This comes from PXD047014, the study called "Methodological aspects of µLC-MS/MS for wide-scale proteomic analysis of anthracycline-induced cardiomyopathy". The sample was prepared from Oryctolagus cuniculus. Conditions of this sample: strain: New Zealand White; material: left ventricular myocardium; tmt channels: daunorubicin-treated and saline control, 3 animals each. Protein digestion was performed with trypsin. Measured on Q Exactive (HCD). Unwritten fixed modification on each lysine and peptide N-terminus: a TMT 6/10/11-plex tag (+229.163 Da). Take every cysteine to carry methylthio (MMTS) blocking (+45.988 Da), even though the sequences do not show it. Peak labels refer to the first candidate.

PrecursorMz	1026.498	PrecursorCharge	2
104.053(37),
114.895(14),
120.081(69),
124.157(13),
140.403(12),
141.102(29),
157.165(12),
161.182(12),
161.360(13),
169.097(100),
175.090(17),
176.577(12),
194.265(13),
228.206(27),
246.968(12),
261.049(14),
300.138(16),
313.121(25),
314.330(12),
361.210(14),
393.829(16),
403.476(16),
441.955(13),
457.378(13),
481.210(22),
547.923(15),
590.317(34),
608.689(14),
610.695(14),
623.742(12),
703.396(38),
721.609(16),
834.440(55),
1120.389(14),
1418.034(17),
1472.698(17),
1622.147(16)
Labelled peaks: Imm-M (104.053), Imm-F (120.081), internal PAM (300.138), y2 (313.121), b1 (361.210), y4 (481.210), b3 (590.317), b4 (703.396), b5 (834.440), b10 (1472.698)
Peptide: MTQIMFETFNVPAMY (0.99)
Modifications: only the fixed ones
Chemical formula: C91[13C]4H143N18[15N]O25S3
Explained intensity: 40%
Cleavages seen: 7 of 14
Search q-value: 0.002
Measured neutral mass: 2050.981 Da
Termini: one end was not made by the enzyme
Stretches of unproven order: T2-Q3, F6-N10, P12-A13, M14-Y15